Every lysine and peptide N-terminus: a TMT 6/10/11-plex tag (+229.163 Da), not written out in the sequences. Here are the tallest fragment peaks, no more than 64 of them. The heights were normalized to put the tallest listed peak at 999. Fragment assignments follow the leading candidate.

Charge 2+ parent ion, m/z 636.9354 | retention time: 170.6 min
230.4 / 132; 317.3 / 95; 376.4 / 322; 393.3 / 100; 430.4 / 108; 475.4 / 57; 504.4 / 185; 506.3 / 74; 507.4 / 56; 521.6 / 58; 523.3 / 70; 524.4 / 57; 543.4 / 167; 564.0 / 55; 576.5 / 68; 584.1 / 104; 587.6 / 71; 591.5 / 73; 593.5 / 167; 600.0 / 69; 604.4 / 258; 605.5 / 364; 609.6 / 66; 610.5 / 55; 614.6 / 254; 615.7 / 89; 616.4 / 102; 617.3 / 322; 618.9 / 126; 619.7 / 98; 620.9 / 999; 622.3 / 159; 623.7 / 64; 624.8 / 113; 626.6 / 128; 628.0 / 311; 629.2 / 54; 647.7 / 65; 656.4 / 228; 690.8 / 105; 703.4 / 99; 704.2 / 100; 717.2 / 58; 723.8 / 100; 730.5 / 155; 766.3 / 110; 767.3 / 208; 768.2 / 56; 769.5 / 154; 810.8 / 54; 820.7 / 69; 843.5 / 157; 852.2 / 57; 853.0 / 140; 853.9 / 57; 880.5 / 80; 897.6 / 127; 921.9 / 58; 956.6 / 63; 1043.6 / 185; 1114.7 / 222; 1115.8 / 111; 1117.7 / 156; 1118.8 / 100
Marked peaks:
  376.4 y1+
  504.4 y2+
  617.3 y3+
  730.5 y4+
  843.5 y5+
  956.6 y6+
  317.3 b1+
  430.4 b2+
  543.4 b3+
  656.4 b4+
  769.5 b5+
  897.6 b6+
  880.5 b6-NH3+
  628.0 precursor-H2O++
Peptide: SLLLLQK
Confidence in the match: confident
Modified residues: only the fixed ones
Molecular formula: C54[13C]8H111N11[15N]2O14
Theoretical neutral mass: 1271.8583 Da
Explained intensity: 28%
Cleavages seen: 6 of 6
Residues the ladder does not order: none

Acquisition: The peptides result from digestion with trypsin. Setup: Orbitrap Fusion Lumos, CID. Fragment tolerance: 0.5 m/z.